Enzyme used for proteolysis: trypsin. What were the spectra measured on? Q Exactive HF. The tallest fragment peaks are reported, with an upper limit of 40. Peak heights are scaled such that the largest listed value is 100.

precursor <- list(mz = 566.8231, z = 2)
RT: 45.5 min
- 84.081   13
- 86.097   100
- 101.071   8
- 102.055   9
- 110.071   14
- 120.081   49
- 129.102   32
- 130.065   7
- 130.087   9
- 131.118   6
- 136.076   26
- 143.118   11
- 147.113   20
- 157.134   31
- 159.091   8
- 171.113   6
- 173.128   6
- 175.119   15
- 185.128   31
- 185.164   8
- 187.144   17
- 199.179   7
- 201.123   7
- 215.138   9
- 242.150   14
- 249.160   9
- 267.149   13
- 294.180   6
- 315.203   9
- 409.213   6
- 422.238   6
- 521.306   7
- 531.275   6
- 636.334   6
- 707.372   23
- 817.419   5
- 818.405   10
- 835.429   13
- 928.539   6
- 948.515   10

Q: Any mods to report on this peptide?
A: Negative.

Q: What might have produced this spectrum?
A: ALLQADVQFK
Conf.: 0.99
Other candidates: none

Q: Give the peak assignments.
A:
m/z 86.10: immonium L/I
m/z 120.08: immonium F
m/z 129.10: y1-H2O
m/z 185.13: b2
m/z 157.13: a2
m/z 707.37: y6
m/z 147.11: y1
m/z 242.15: LQ internal
m/z 84.08: immonium K-NH3
m/z 835.43: y7
m/z 818.41: y7-NH3
m/z 948.52: y8
m/z 130.09: y1-NH3
m/z 101.07: immonium Q
m/z 521.31: y4
m/z 294.18: y2
m/z 409.21: y7-H2O²⁺
m/z 636.33: y5
m/z 422.24: y3
m/z 817.42: y7-H2O

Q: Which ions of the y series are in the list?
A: y1, y2, y3, y4, y5, y6, y7 and y8.

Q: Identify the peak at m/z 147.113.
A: At m/z 147.113: y1, corresponding to the last residue (K), charge 1+.

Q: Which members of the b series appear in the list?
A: b2.